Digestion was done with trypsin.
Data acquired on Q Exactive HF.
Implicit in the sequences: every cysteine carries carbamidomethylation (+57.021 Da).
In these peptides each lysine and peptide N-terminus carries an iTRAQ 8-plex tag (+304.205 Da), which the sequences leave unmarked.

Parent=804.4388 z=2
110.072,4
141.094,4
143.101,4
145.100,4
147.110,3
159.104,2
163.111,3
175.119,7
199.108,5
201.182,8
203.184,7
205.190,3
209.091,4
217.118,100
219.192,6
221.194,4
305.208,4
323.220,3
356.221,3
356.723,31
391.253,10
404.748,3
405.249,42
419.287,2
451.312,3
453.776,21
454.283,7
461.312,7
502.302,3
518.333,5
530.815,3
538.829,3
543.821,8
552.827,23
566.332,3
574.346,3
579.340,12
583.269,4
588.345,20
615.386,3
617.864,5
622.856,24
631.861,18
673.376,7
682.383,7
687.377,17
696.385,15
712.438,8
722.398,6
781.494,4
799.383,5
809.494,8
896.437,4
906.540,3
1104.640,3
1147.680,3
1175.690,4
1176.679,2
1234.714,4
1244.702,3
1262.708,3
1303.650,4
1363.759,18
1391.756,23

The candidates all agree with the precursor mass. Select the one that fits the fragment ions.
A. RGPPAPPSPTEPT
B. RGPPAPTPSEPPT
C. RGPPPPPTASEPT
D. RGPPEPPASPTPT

C. Looking at matched b and y ions, we get 10 for A, 8 for B, 19 for C and 8 for D.

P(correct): 99%
Fragment ions: 199.108 = y2-H2O | 217.118 = y2 | 453.776 = b6 2+ | 461.312 = b1 | 502.302 = b7 2+ | 518.333 = b2 | 543.821 = b8-H2O 2+ | 552.827 = b8 2+ | 579.340 = b9-H2O 2+ | 583.269 = internal PPTASE | 588.345 = b9 2+ | 615.386 = b3 | 622.856 = b10-H2O 2+ | 631.861 = b10 2+ | 687.377 = b11-H2O 2+ | 696.385 = b11 2+ | 712.438 = b4 | 781.494 = a5 | 799.383 = y8 | 809.494 = b5 | 896.437 = y9 | 906.540 = b6 | 1104.640 = b8 | 1147.680 = a9 | 1175.690 = b9 | 1234.714 = a10 | 1244.702 = b10-H2O | 1262.708 = b10 | 1363.759 = a11 | 1391.756 = b11